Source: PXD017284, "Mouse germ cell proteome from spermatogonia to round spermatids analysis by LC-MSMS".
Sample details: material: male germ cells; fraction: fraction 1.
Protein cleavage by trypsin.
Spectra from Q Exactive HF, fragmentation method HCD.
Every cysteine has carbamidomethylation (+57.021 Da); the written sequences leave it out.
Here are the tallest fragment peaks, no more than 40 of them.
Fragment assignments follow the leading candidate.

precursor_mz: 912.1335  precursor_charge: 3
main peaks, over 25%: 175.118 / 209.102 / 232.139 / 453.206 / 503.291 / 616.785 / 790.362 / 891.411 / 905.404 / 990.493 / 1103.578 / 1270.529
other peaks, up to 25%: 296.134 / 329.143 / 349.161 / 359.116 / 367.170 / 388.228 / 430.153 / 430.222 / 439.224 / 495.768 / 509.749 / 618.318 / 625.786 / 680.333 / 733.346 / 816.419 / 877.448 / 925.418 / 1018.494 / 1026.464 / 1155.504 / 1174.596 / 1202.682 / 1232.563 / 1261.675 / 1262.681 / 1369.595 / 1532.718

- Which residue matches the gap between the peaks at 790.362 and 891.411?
  Gap: 101.049 | Match: threonine (T) | Residue mass: 101.048

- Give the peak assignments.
  891.411  y9
790.362  y8
503.291  y5
209.102  b2
175.118  y1
877.448  b9
618.318  y6
495.768  b10 2+
816.419  b16 2+
1202.682  b12
296.134  b3
439.224  b9 2+
349.161  b4-H2O
367.170  b4
359.116  int. DEN
430.222  b9-H2O 2+
430.153  int. DENA
733.346  y7
1174.596  y12
1532.718  y15

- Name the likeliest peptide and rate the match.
  AHSAPINSVLLVDENALVTGDDTGGIR
Conf.: 0.99
Other contenders: n/a

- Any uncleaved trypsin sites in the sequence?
  None.

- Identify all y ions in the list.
  y1, y5, y6, y7, y8, y9, y12 and y15.

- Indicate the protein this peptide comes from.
  WD repeat-containing protein 55 (Wdr55, Q9CX97), residues 126 to 152.

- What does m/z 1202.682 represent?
  m/z 1202.682 corresponds to b12, i.e. the first 12 residues (AHSAPINSVLLV), charge 1+.